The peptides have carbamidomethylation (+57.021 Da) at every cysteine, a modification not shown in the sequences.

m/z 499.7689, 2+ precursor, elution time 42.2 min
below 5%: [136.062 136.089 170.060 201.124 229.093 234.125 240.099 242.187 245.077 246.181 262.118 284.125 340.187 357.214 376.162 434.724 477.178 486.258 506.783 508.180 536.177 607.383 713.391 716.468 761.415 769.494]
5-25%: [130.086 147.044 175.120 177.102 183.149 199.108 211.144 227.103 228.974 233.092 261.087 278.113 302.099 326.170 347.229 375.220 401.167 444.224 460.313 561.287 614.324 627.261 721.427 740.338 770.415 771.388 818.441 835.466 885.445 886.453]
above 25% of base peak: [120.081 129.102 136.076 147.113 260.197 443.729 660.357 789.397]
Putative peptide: LDGVYIYR (confident)
Monoisotopic mass: 997.5233 Da
Precursor error: -0.0 ppm
Bond coverage: 5 of 7
Measured neutral mass: 997.523 Da
Order not shown by the fragments: Y5-Y7
Assignments: imm Y 136.076; y(1) 175.120; a(2) 201.124; y(4) 614.324; y(5) 713.391; y(6) 770.415; y(7) 885.445

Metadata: Sample conditions: organism: Metallosphaera javensis; material: whole cells; treatment: none (host monoculture). Digestion protease: trypsin. The mass spectrometer used was Orbitrap Exploris 480, with HCD as the fragmentation method.